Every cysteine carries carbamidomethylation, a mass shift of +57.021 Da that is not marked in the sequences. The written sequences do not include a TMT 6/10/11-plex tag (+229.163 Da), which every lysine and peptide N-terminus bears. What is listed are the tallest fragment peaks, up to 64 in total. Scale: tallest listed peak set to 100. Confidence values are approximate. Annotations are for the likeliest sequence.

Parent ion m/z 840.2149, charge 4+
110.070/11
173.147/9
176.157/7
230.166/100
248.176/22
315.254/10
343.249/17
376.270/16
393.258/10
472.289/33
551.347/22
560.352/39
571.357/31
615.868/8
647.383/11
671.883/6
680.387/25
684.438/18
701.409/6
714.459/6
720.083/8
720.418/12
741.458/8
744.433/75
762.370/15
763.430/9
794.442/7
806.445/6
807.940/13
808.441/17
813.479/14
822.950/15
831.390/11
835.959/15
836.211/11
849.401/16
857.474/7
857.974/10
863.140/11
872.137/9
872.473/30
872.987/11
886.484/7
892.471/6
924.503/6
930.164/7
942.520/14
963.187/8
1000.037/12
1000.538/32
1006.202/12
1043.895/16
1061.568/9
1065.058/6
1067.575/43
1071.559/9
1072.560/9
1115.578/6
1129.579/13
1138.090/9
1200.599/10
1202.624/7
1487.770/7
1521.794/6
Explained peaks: 230.166 tag ion; 744.433 y5; 560.352 y3; 472.289 b2; 571.357 b3; 680.387 y8 2+; 551.347 y6 2+; 684.438 b4; 808.441 b10 2+ M+1; 343.249 b1; 376.270 y1; 822.950 y11 2+; 835.959 precursor-NH3 4+; 813.479 b5; 942.520 b6; 807.940 b10 2+; 1000.037 b14 2+; 720.418 y14 3+ M+1; 836.211 precursor-NH3 4+ M+1; 647.383 y4; 857.974 b11 2+ M+1; 315.254 a1; 1200.599 b8; 1072.560 b7 M+1; 1071.559 b7; 872.137 b17 3+; 720.083 y14 3+; 615.868 y7 2+; 794.442 y10 2+; 857.474 b11 2+; 924.503 b6-H2O
Likeliest peptide: LEVIEEEEGKVGLDEEKPSPSK (99%)
Modified residues: only the fixed ones
Molecular formula: C137[13C]16H253N29[15N]4O49
Error: -12.9 ppm
Share of listed intensity explained: 61%
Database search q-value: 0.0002
Protein: 480-kDa ankyrinG (Ank3, W6PPR4)
Position in protein: 3435-3456
Taxon: Mus musculus
Stretches of unproven order: G9-K10, L13-D14, P20-S21

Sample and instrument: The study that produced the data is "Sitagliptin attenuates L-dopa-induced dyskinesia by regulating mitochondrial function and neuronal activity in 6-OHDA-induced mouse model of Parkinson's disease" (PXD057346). Sampled organism(s): Mus musculus. Proteolysis was carried out with trypsin. Data were collected with HCD fragmentation on Orbitrap Exploris 240.